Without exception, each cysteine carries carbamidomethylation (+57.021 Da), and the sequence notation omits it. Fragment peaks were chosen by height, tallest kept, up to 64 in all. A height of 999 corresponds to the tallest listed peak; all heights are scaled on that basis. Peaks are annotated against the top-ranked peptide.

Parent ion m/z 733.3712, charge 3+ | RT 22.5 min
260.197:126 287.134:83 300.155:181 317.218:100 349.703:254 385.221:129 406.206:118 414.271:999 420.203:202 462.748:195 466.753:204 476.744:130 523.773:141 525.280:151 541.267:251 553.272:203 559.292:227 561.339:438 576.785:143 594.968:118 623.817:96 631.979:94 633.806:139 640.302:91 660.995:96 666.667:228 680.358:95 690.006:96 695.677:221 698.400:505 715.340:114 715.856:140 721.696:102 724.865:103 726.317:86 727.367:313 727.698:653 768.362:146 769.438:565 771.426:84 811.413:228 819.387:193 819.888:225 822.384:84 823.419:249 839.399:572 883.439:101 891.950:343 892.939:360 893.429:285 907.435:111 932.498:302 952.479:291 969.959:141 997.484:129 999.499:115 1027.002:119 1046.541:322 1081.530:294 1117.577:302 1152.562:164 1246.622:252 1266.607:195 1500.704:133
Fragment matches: y2 = 260.197 | int SQA = 287.134 | y3 = 317.218 | y6(2+) = 349.703 | y7(2+) = 385.221 | y4 = 414.271 | b8(2+) = 420.203 | y8(2+) = 466.753 | b9(2+) = 476.744 | y9(2+) = 523.773 | a5 = 525.280 | b10(2+) = 541.267 | b5 = 553.272 | y10(2+) = 559.292 | y5 = 561.339 | b11(2+) = 576.785 | y11(2+) = 623.817 | b12(2+) = 633.806 | b6 = 640.302 | y18(3+) = 666.667 | y12(2+) = 680.358 | y19(3+) = 695.677 | y6 = 698.400 | b13(2+) = 715.340 | parent-H2O(3+) = 727.367 | parent-NH3(3+) = 727.698 | b7 = 768.362 | y7 = 769.438 | b15(2+) = 819.387 | b15(2+) 13C = 819.888 | y15(2+) = 823.419 | b8 = 839.399 | y16-NH3(2+) = 883.439 | y16(2+) = 891.950 | y8 = 932.498 | b9 = 952.479 | b18(2+) = 969.959 | y18(2+) = 999.499 | y9 = 1046.541 | b10 = 1081.530 | y10 = 1117.577 | b11 = 1152.562 | y11 = 1246.622 | b12 = 1266.607 | b14 = 1500.704
Putative peptide: LSSQHSQALEANYAHFPGLK
Confidence: 0.99
Modified residues: none | Formula: C98H148N28O30 | Mass error: +0.1 ppm | Explained intensity: 80% | Cleavages seen: 17 of 19 | Residues whose order the peaks leave open: S3-Q4, L19-K20

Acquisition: Sample species: Myxococcus xanthus. Sample conditions: material: cells; treatment: biotin 100 µM and cephalexin 35 µg/ml; time: 4 h; medium: 1% CTT liquid medium; extract: streptavidin enrichment of biotinylated proteins, on-bead tryptic digest. Cleaved with trypsin. Precursors were fragmented using HCD; instrument: Orbitrap Exploris 480.